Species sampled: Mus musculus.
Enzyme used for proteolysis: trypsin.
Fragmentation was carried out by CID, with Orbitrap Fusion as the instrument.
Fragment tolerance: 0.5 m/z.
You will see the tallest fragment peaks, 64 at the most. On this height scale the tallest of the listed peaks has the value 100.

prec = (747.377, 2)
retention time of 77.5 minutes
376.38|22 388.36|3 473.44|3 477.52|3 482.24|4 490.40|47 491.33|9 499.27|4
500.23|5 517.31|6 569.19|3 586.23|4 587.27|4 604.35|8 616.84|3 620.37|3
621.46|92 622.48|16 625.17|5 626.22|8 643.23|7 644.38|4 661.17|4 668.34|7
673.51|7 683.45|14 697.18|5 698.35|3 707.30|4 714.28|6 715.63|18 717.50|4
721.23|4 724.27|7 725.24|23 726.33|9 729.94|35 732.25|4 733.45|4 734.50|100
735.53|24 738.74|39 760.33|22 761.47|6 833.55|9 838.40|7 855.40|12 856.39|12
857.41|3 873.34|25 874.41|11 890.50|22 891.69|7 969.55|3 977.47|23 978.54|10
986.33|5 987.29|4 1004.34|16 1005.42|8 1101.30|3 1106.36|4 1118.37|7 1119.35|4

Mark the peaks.
376.38 = y1, 490.40 = y2, 621.46 = y3, 734.50 = y4, 833.55 = y5, 890.50 = y6, 977.47 = y7, 388.36 = b4, 517.31 = b5, 661.17 = b7, 760.33 = b8, 873.34 = b9, 1004.34 = b10, 1118.37 = b11, 717.50 = y4-NH3, 499.27 = b5-H2O, 500.23 = b5-NH3, 586.23 = b6-H2O, 643.23 = b7-H2O, 855.40 = b9-H2O, 856.39 = b9-NH3, 986.33 = b10-H2O, 604.35 = b6 or y3-NH3, 738.74 = precursor-H2O^2, 491.33 = y2+i, 622.48 = y3+i, 735.53 = y4+i, 761.47 = b8+i, 857.41 = b9-NH3+i, 874.41 = b9+i, 891.69 = y6+i, 978.54 = y7+i, 987.29 = b10-H2O+i, 1005.42 = b10+i, 1119.35 = b11+i

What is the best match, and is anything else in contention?
SANDESGVIMNK(+229.16) 0.99

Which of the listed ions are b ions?
b4, b5, b7, b8, b9, b10 and b11.

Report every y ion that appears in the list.
y1, y2, y3, y4, y5, y6 and y7.

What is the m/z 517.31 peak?
Ion: b5. m/z: 517.31. Corresponds to the first 5 residues (SANDE), charge 1+.

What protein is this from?
Retinoic acid early-inducible protein 1-alpha (Raet1a, O08602), residues 161 to 172; it is shared, with other genes numbering 4.